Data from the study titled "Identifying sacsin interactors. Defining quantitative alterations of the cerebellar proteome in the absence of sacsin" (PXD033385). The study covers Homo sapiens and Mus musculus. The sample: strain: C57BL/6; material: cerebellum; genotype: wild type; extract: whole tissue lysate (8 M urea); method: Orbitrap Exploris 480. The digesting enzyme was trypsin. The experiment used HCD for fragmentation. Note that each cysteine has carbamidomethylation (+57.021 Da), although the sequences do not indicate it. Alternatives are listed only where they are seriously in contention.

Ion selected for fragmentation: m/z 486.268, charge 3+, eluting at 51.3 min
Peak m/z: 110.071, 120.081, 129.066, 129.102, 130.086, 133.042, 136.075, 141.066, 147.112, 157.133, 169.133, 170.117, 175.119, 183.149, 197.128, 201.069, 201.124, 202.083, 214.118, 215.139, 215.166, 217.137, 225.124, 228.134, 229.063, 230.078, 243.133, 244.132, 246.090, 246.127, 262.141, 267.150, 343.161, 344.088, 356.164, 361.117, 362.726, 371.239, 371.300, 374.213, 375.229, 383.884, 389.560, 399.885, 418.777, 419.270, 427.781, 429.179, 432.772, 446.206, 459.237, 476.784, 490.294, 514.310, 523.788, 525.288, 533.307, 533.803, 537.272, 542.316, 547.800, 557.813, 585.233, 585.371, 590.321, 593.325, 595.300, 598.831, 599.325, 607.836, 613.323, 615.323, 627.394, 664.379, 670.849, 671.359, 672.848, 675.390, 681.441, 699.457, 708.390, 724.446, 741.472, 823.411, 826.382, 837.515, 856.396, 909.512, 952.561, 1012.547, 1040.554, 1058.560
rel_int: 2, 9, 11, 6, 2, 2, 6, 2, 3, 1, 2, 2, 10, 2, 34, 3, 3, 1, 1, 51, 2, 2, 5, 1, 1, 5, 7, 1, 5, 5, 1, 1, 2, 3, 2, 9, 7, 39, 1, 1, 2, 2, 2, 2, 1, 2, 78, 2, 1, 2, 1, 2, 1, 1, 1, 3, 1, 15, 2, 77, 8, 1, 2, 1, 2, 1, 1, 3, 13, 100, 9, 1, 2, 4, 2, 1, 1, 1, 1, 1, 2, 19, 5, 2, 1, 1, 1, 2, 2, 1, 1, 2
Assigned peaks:
ion	m/z
y1	175.119
y6	741.472
y6²⁺	371.239
y7²⁺	427.781
y9²⁺	542.316
y10²⁺	607.836
y11²⁺	664.379
b2	243.133
y4-NH3	514.310
y5-NH3	627.394
y6-NH3	724.446
y6-NH3²⁺	362.726
y7-H2O²⁺	418.777
y7-NH3²⁺	419.270
y8-NH3	952.561
y8-NH3²⁺	476.784
y9-H2O²⁺	533.307
y9-NH3²⁺	533.803
y10-H2O²⁺	598.831
y10-NH3²⁺	599.325
b2-H2O	225.124
b3-H2O	356.164
b5-H2O	585.233
a2	215.139
LS internal	201.124
ND-CO internal	202.083
ND internal	230.078
MN internal	246.090
NDI internal	343.161
MND internal	361.117
Suggested sequence: EIMNDIPIRLSR
How sure: 99%
Also possible: none in contention
Elemental formula: C62H109N19O19S
Share of listed intensity explained: 73%
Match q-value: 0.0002
Neutral mass: 1455.782 Da
Stretches of unproven order: N4-D5, P7-S11